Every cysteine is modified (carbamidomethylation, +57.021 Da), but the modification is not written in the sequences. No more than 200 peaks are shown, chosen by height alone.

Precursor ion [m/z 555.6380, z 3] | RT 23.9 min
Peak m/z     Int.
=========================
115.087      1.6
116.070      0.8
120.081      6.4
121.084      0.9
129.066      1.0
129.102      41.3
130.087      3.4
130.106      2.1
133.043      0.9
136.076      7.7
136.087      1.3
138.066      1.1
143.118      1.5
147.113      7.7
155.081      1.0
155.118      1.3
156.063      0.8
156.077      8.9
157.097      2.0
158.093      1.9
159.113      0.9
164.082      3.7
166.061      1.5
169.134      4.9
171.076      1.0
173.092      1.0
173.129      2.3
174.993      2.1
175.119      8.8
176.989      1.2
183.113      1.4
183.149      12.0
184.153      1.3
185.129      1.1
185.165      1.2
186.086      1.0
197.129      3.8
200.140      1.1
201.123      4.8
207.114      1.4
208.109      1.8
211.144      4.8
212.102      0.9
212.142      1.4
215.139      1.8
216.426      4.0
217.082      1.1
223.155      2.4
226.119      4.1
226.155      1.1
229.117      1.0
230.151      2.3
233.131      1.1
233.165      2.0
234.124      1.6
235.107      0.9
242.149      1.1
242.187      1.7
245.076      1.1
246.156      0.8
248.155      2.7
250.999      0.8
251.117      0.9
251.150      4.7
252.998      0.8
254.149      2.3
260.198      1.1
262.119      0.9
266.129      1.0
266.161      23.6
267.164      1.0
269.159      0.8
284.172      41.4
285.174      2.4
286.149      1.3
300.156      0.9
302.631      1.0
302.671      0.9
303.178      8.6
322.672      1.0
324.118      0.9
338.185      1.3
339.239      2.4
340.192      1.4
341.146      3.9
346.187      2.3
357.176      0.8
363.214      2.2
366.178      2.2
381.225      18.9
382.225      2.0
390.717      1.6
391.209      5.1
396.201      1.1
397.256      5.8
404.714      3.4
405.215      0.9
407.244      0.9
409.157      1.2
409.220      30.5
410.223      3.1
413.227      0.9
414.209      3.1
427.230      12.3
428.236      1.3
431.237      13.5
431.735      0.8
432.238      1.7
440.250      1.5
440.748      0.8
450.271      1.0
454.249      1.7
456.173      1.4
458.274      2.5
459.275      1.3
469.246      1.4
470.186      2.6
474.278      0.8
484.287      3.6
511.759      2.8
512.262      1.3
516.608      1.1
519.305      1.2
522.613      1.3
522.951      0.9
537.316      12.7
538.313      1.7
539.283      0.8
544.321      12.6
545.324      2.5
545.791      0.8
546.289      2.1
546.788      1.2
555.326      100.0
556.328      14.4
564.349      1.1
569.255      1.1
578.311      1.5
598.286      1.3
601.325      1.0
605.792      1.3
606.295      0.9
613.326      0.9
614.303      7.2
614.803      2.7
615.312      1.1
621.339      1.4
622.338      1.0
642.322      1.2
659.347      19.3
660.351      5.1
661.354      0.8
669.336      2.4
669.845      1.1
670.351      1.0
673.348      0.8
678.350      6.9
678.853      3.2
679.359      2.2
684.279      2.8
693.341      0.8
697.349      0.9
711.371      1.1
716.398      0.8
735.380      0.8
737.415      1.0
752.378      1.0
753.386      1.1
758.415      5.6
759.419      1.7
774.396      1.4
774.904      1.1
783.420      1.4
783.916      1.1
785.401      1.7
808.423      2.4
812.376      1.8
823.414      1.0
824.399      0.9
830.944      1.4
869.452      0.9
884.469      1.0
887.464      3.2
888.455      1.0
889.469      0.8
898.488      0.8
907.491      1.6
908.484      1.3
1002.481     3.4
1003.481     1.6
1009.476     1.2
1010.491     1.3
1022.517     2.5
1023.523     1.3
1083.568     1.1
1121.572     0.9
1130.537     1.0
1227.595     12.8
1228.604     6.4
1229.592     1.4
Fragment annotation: 158.093: y1-NH3 | 169.134: a2 | 175.119: y1 | 197.129: b2 | 211.144: b4-NH3++ | 246.156: y2 | 286.149: y3-NH3 | 303.178: y3 | 339.239: internal PIK | 341.146: internal PQD | 357.176: internal DIQ | 413.227: y4-H2O | 414.209: y4-NH3 | 431.237: y4 | 432.238: y4 isotope | 454.249: b8++ | 470.186: internal PQDE | 522.613: y14+++ | 522.951: y14+++ isotope | 544.321: y5 | 545.324: y5 isotope | 564.349: internal PIKPQ | 569.255: internal PQDEV | 605.792: y11-NH3++ | 606.295: y11-NH3++ isotope | 614.303: y11++ | 614.803: y11++ isotope | 642.322: y6-NH3 | 659.347: y6 | 660.351: y6 isotope | 661.354: y6 2nd isotope | 673.348: b12-NH3++ | 678.350: y12++ | 678.853: y12++ isotope | 679.359: y12++ 2nd isotope | 758.415: y7 | 759.419: y7 isotope | 783.420: y14++ | 783.916: y14++ isotope | 869.452: y8-H2O | 887.464: y8 | 907.491: b8 | 1002.481: y9 | 1003.481: y9 isotope | 1130.537: y10 | 1227.595: y11 | 1228.604: y11 isotope
Top candidate: VPIKPQDEVDIQGAR
Certainty: 0.99
Modifications: none; Monoisotopic mass: 1663.8893 Da; Bond coverage: 14 of 14; Species: Echinococcus multilocularis; Precursor neutral mass: 1663.892 Da; Order not shown by the fragments: none

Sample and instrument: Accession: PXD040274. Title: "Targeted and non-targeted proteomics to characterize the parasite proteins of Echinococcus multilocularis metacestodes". Source species: Echinococcus multilocularis. The proteins had been digested by trypsin. The data were collected using HCD fragmentation.